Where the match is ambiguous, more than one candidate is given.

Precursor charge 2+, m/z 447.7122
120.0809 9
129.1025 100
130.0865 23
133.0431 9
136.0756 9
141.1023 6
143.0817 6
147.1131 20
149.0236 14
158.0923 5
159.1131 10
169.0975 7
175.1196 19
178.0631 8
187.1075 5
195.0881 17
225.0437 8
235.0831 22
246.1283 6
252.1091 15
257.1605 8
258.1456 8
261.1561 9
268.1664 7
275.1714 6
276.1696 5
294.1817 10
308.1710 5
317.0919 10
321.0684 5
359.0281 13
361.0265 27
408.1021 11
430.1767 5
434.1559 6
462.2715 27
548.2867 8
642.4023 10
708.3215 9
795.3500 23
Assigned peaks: 147.1131 (y1), 275.1714 (y2), 548.2867 (y4), 708.3215 (y5), 795.3500 (y6), 187.1075 (b2), 129.1025 (y1-H2O), 130.0865 (y1-NH3), 257.1605 (y2-H2O), 258.1456 (y2-NH3), 169.0975 (b2-H2O), 159.1131 (a2), 408.1021 (internal SC(+57.02)C(+57.02)), 434.1559 (internal C(+57.02)C(+57.02)I), 133.0431 (C(cam) immonium)
Peptide matches:
1) VSC(+57.02)C(+57.02)IQK: firm, 99%
Calculated mass: 893.4099 Da
Precursor mass error: -0.1 ppm
Share of listed intensity explained: 48%
Bond coverage: 5 of 6
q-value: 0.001
Neutral mass: 893.410 Da

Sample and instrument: Conditions of this sample: organism: Clostridium kluyveri-dominated enrichment culture; material: cell pellet; medium: mineral medium. Protease used: trypsin. Mass spectrometer Q Exactive, fragmentation HCD.